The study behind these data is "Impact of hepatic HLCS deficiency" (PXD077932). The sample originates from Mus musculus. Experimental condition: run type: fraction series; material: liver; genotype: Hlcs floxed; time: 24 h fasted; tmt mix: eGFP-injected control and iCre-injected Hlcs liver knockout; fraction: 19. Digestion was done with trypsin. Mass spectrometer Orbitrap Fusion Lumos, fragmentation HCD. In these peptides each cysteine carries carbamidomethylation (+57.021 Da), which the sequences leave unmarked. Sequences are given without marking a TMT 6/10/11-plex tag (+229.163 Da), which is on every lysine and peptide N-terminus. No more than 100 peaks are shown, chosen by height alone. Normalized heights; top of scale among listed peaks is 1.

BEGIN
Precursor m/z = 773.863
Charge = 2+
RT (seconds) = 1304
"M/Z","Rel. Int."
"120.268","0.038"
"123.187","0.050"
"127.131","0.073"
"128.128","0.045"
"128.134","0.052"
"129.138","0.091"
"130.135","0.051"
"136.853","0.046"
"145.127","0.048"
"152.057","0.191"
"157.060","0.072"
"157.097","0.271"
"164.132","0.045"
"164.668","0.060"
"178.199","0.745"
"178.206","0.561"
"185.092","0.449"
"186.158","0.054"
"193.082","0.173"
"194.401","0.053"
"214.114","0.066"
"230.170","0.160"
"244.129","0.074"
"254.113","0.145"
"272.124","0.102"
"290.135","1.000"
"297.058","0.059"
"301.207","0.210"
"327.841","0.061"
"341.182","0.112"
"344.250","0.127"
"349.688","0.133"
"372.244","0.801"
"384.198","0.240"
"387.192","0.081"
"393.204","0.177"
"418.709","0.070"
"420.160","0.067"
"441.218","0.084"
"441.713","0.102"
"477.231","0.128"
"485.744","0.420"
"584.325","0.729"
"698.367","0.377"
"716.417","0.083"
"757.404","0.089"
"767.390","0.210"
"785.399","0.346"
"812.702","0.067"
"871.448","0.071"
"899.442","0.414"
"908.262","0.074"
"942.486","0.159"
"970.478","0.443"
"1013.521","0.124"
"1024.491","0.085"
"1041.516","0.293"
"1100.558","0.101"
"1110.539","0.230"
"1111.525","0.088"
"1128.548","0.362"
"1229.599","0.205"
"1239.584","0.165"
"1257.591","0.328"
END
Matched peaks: 193.082 y2 | 290.135 y3 | 301.207 b1 | 372.244 b2 | 584.325 b4 | 698.367 b5 | 785.399 b6 | 899.442 b7 | 970.478 b8 | 1041.516 b9 | 1128.548 b10 | 1257.591 b11 | 272.124 y3-H2O | 767.390 b6-H2O | 1024.491 b9-NH3 | 1110.539 b10-H2O | 1111.525 b10-NH3 | 1239.584 b11-H2O | 344.250 a2 | 757.404 a6 | 871.448 a7 | 942.486 a8 | 1013.521 a9 | 1100.558 a10 | 1229.599 a11 | 157.097 int PS-CO | 185.092 int PS | 230.170 cleaved tag | 127.131 reporter | 128.128 reporter | 128.134 reporter | 129.138 reporter | 130.135 reporter
Putative peptide: AAPDNSNAASEPSS
Confidence in the match: secure
Close rivals: none
Elemental formula: C59[13C]4H100N17[15N]O27 | Monoisotopic mass: 1545.7110 Da | Backbone bonds with an ion: 11 of 13 | Observed mass: 1545.711 Da